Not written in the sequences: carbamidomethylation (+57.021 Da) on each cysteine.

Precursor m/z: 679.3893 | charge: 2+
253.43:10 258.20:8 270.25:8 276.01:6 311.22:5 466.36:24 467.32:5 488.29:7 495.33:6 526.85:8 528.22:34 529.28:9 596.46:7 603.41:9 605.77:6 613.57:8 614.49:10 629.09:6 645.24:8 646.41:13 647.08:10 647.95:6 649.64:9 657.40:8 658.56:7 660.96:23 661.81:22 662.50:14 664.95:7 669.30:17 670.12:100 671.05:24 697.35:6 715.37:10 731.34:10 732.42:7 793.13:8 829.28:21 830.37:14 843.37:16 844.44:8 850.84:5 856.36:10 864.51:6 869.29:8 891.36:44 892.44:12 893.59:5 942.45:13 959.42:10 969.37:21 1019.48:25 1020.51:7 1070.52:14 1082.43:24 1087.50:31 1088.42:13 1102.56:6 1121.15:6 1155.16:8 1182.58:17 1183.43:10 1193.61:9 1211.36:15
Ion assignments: precursor-H2O++ 670.12 | b10 1082.43 | b9 969.37 | y10-NH3 1182.58 | y7 843.37 | y9 1070.52 | y8 942.45 | y10-NH3 M+1 1183.43 | b8 856.36 | y6 715.37 | y7 M+1 844.44 | y2 276.01 | y6-H2O 697.35
Possible peptides: {"TGEQVKNVIIEK": "99%"}
Calculated monoisotopic mass: 1356.7613 Da; Backbone bonds with an ion: 7 of 11; Stretches of unproven order: T1-E3, N7-V8, E11-K12

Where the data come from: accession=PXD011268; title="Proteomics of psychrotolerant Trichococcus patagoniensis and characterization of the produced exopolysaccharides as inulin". Sample organism: Trichococcus patagoniensis. Recorded for this sample: strain: DSM 18806T; material: cells; treatment: growth at 30 °C; extract: French press lysate, in-gel tryptic digest; fraction: gel slice c. Digested with trypsin. Instrument used: LTQ Orbitrap. Fragmentation used: CID. Fragment tolerance: 0.5 m/z.